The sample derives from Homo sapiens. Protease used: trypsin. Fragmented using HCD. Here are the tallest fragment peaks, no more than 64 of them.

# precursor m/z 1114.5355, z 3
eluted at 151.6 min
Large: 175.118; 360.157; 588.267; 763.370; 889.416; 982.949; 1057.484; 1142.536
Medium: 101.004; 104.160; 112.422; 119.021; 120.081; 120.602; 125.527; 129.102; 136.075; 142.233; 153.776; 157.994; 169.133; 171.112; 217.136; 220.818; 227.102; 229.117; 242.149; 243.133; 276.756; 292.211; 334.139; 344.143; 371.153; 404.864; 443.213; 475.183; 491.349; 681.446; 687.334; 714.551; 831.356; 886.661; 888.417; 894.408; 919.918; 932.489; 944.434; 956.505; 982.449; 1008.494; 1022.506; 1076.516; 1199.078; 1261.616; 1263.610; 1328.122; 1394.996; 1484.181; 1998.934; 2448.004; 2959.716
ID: LMDLDVEQLGIPEQEYSC(+57.02)VVKMPSGEFAR at M+1, good
Mods: carbamidomethylation on C18
Molecular formula: C145H230N36O48S3
Calculated monoisotopic mass: 3339.5825 Da
Intensity explained: 56%
Organism: Homo sapiens
Ion assignments:
  120.081 imm F
  136.075 imm Y
  171.112 internal LG
  175.118 y1
  217.136 a2
  227.102 internal PE
  229.117 internal DL
  242.149 internal QL
  334.139 internal GEF
  344.143 internal DLD
  360.157 b3
  371.153 internal PSGE
  443.213 internal DLDV
  475.183 internal MDLD
  588.267 b5
  687.334 b6
  763.370 y7
  894.408 y8
  944.434 b8
  1022.506 y9
  1057.484 y18++
  1142.536 y20++
  1199.078 y21++